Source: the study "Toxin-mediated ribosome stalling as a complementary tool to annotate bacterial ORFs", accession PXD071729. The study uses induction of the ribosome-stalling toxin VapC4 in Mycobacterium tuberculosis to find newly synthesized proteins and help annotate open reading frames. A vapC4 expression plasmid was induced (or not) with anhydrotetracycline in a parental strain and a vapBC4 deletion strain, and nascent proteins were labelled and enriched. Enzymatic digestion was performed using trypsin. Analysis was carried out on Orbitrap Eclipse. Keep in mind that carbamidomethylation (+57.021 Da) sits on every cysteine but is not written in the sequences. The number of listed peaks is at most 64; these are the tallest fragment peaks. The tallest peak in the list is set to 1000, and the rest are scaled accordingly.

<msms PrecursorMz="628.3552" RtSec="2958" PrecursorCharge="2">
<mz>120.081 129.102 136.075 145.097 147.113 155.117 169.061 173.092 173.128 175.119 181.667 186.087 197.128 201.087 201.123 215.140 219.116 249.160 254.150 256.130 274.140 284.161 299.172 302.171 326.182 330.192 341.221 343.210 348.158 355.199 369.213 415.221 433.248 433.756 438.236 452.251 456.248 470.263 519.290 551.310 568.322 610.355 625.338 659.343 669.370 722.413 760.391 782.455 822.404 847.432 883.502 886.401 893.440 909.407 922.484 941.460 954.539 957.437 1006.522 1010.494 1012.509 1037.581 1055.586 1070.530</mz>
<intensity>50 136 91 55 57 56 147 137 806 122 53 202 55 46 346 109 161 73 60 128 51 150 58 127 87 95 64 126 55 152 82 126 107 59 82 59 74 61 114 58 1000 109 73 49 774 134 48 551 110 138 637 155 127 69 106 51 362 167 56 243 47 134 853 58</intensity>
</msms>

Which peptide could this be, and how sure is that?
* TVTATLTPQPAR [almost certain, 99%]

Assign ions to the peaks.
175.119,y(1)+
343.210,y(3)+
568.322,y(5)+
669.370,y(6)+
782.455,y(7)+
883.502,y(8)+
954.539,y(9)+
1055.586,y(10)+
201.123,b(2)+
302.171,b(3)+
326.182,y(3)-NH3+
433.248,y(8)-H2O++
1037.581,y(10)-H2O+
519.290,y(10)-H2O++
284.161,b(3)-H2O+
355.199,b(4)-H2O+
456.248,b(5)-H2O+
173.128,a(2)+
145.097,int(TA-CO)
173.092,int(TA)
197.128,int(TL-H2O)
215.140,int(TL)
256.130,int(TAT-H2O)
274.140,int(TAT)

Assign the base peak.
The peak at m/z 568.322 is y(5)+: the last 5 residues (PQPAR), charge 1+.